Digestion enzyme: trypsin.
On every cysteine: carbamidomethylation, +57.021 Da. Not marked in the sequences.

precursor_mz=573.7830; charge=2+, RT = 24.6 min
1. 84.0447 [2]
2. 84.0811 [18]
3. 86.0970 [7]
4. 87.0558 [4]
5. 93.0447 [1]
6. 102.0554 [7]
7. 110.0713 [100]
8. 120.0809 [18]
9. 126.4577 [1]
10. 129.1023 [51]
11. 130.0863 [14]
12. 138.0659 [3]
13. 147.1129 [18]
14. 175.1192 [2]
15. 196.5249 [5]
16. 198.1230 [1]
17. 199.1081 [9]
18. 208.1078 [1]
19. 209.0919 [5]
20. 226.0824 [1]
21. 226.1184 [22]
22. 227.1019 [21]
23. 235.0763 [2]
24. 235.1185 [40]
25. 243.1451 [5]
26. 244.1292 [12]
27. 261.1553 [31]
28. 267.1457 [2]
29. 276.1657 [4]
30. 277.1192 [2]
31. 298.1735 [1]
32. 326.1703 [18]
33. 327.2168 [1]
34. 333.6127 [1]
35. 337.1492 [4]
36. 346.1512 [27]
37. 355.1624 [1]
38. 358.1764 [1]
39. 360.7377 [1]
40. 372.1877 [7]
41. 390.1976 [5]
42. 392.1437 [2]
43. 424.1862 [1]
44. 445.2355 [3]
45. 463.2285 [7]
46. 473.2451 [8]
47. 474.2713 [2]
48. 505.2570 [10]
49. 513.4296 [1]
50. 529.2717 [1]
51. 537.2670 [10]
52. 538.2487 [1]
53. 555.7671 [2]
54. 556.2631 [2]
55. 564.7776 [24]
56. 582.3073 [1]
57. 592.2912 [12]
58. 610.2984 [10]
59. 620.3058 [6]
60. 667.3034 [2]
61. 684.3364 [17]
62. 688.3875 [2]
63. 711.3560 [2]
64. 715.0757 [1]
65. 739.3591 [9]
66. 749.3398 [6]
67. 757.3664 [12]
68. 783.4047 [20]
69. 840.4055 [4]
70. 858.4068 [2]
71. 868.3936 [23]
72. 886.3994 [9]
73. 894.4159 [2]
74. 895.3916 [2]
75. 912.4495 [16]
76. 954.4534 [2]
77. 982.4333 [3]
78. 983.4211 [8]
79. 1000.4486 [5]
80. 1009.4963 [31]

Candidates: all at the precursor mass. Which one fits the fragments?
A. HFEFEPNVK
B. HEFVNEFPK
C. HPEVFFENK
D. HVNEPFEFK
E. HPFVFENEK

C, which is HPEVFFENK. Matched b and y ions: 4 for A, 4 for B, 15 for C, 4 for D and 8 for E.

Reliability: very strong, 99%
Explained peaks: immonium E-H2O 84.0447; immonium K-NH3 84.0811; immonium N 87.0558; immonium E 102.0554; immonium H 110.0713; immonium F 120.0809; y1-H2O 129.1023; y1-NH3 130.0863; y1 147.1129; PE-CO internal 199.1081; PE-H2O internal 209.0919; PE internal 227.1019; b2 235.1185; y2-H2O 243.1451; y2-NH3 244.1292; y2 261.1553; FE internal 277.1192; PEV internal 326.1703; b3-H2O 346.1512; y3-H2O 372.1877; y3 390.1976; FFE internal 424.1862; b4 463.2285; y8++ 505.2570; y4 537.2670; precursor-H2O++ 564.7776; a5 582.3073; b5-H2O 592.2912; b5 610.2984; PEVFF internal 620.3058; y5-NH3 667.3034; y5 684.3364; b6-H2O 739.3591; b6 757.3664; y6 783.4047; b7-H2O 868.3936; b7 886.3994; y7 912.4495; b8-H2O 982.4333; b8-NH3 983.4211; b8 1000.4486; y8 1009.4963